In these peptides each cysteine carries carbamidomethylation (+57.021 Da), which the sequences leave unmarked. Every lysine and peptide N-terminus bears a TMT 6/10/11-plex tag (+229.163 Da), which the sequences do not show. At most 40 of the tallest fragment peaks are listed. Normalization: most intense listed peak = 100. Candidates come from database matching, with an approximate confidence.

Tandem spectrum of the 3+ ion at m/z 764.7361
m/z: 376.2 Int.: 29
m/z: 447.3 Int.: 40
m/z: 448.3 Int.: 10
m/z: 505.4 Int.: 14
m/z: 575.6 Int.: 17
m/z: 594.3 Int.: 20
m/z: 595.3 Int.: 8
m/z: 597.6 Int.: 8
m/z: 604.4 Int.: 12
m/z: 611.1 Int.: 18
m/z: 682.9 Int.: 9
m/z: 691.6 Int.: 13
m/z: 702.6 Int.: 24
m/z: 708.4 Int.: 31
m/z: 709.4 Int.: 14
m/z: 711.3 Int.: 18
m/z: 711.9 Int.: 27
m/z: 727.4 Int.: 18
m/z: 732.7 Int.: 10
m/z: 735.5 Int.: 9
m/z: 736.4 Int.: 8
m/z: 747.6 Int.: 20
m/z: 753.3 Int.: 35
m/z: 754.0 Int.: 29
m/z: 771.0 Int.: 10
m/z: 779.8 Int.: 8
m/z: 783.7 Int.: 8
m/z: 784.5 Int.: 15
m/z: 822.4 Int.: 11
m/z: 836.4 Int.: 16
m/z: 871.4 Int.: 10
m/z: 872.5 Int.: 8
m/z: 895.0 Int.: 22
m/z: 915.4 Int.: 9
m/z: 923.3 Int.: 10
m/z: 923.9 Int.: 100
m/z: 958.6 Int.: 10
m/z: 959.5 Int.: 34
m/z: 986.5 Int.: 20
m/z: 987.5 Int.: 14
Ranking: {"QLDTGLEYANSYNFAK": "probable"}
PTMs: only the fixed ones
Formula: C98[13C]8H160N22[15N]2O32
Theoretical neutral mass: 2291.1840 Da
Intensity explained: 49%
Backbone bonds with an ion: 8 of 15
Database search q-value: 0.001
Precursor neutral mass: 2291.186 Da
Specificity: one end was not made by the enzyme
Peak labels:
376.2,y1
447.3,y2
594.3,y3
708.4,y4
871.4,y5
986.5,b7
575.6,b8^2
611.1,b9^2
711.3,b11^2
923.9,b14^2
727.4,b5-NH3
448.3,y2 isotope
595.3,y3 isotope
709.4,y4 isotope
987.5,b7 isotope

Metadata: In terms of species, the sample is from Homo sapiens. Sample conditions: run type: fraction series; strain: Jurkat; material: cells; health: T-cell acute lymphoblastic leukemia cell line; time: 4 hours; tmt channels: vehicle (DMSO) x3, ALV1 1 µM, ALV2 1 µM; fraction: 1. The protease used was trypsin. MS/MS on Orbitrap Fusion Lumos, fragmentation by CID. Low-resolution MS/MS; allow 0.5 m/z on fragment masses.